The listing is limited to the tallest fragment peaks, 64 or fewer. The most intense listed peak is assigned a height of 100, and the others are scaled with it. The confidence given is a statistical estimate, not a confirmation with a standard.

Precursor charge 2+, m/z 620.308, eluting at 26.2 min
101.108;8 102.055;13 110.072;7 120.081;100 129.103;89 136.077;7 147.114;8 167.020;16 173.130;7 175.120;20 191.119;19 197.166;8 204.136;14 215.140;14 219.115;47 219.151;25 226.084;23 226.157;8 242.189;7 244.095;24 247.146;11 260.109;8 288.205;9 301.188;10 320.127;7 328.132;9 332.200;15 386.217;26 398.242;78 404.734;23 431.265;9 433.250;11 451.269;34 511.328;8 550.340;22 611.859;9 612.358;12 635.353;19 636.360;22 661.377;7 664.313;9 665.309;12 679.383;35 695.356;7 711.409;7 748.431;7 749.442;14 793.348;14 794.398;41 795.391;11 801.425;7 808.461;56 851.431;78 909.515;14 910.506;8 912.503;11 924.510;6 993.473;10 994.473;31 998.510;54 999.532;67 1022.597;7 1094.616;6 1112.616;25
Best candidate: VFSIEYDPNR
Assignment confidence: very high
Alternatives: none
Mods: none
Molecular formula: C56H82N14O18
Source protein: Large ribosomal subunit protein uL2 (rplB, A0A4P6HQK7)
Observed mass: 1238.601 Da
Residues whose order the peaks leave open: V1-F2, S3-I4, Y6-D7, P8-N9
Peak labels: Imm-E 102.06, Imm-F 120.08, Imm-Y 136.08, y1 175.12, a2 219.15, b2 247.15, y3 386.22, y5 664.31, y6 793.35, y8 993.47
Probable co-eluting peptide: FALTPAELPPGK, 2+, precursor 620.85. Ions: y1 147.11, y2 204.14, b2 219.12, y3 301.19, b3 332.20, y4 398.24, b4 433.25, y5 511.33, y7 711.41, y8 808.46, y9 909.52, y10 1022.60

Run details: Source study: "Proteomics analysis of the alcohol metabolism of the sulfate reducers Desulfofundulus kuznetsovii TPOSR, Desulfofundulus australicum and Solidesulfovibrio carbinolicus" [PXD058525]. Conditions of this sample: material: cells; genotype: wild type; treatment: electron donor: ethanol; dose: 20 mM; medium: sulfate basal medium with cobalt and vitamin B12; time: mid-exponential phase. Proteins were proteolysed with trypsin. Instrument used: Orbitrap Exploris 480. Fragmentation used: HCD.